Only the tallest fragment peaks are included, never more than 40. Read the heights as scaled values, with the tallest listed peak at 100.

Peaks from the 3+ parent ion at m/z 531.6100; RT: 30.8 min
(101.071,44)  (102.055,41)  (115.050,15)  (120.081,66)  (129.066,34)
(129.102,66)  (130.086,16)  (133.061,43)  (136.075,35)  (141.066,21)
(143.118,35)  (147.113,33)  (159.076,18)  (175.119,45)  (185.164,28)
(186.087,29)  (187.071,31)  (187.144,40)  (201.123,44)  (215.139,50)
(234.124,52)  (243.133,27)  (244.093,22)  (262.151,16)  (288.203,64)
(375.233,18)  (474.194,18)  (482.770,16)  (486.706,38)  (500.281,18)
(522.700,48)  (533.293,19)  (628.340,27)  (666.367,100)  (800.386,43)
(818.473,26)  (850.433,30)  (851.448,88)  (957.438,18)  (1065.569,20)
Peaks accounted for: 175.119 y1, 262.151 y2, 375.233 y3, 666.367 y5, 851.448 y7, 482.770 y8++, 1065.569 y9, 533.293 y9++, 129.066 b2, 186.087 b3, 101.071 a2, 244.093 int(GGE), 102.055 imm(E)
Best match: AGGEGGVTLGQPH(cam)LSR
Est. probability: 0.75
Also possible: none found

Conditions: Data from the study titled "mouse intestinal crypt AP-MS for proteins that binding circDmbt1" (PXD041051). Sample source (organism): Mus musculus. Experimental condition: material: intestinal crypt protein extract; treatment: control RNA probe pull-down; extract: biotin RNA probe pull-down eluate. The digesting enzyme was trypsin. Acquisition details: instrument Q Exactive, fragmentation HCD.